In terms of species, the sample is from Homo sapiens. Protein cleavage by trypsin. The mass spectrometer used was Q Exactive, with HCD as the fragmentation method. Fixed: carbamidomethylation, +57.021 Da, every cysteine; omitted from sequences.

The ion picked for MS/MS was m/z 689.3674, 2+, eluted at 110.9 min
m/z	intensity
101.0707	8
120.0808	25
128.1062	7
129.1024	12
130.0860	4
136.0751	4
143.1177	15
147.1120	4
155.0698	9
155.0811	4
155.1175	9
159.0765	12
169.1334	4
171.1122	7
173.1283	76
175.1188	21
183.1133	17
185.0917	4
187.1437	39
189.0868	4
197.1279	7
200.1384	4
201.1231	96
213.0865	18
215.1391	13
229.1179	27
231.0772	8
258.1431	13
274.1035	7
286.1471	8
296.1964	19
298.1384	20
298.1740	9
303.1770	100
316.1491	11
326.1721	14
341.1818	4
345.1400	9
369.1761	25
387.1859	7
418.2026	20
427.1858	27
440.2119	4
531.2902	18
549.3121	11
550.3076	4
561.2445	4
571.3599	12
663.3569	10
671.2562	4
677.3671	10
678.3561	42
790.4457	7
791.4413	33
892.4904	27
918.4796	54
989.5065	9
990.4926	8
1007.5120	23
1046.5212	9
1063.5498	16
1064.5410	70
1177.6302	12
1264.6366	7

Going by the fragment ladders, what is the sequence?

Taking the precursor at m/z 689.3674 with its charge of 2+, we get a neutral mass of 1376.720 Da.

For the y series, read from the C-terminus and start from water plus a proton (19.018):
y1 175.1188: +156.1010 = R
y2 303.1770: +128.0582 = Q
y3 418.2026: +115.0256 = D
y4 531.2902: +113.0876 = L/I
y5 678.3561: +147.0659 = F
y6 791.4413: +113.0852 = L/I
y7 892.4904: +101.0491 = T
y8 1007.5120: +115.0216 = a gap consistent with D
y9 1064.5410: +57.0290 = G
y10 1177.6302: +113.0892 = L/I
Whole peptide (MH+) minus the last y ion: 200.10 = a gap, perhaps A + E, or L/I + S, or T + V

Together the steps give <200.10>LG<115.0216>TLFLDQR, with each open stretch written as its mass. I and L are not distinguished.

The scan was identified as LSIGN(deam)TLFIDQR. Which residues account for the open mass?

LS accounts for the 200.10 gap (calc. 200.116).
N(deam) accounts for the 115.0216 gap (calc. 115.027).
Total: 1376.730 Da calculated, 1376.720 Da from the precursor.

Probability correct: 90%
Fragment assignments:
- 101.0707: imm(Q)
- 120.0808: imm(F)
- 143.1177: internal IG-CO
- 171.1122: internal IG
- 173.1283: a2
- 175.1188: y1
- 183.1133: b2-H2O
- 187.1437: internal TL-CO
- 197.1279: internal TL-H2O
- 201.1231: b2
- 215.1391: internal TL
- 229.1179: internal ID
- 258.1431: internal SIG
- 274.1035: internal GN(deam)T
- 286.1471: y2-NH3
- 296.1964: b3-H2O
- 303.1770: y2
- 387.1859: internal IGN(deam)T
- 418.2026: y3
- 531.2902: y4
- 678.3561: y5
- 791.4413: y6
- 892.4904: y7
- 989.5065: y8-H2O
- 990.4926: y8-NH3
- 1007.5120: y8
- 1046.5212: y9-H2O
- 1064.5410: y9
- 1177.6302: y10
- 1264.6366: y11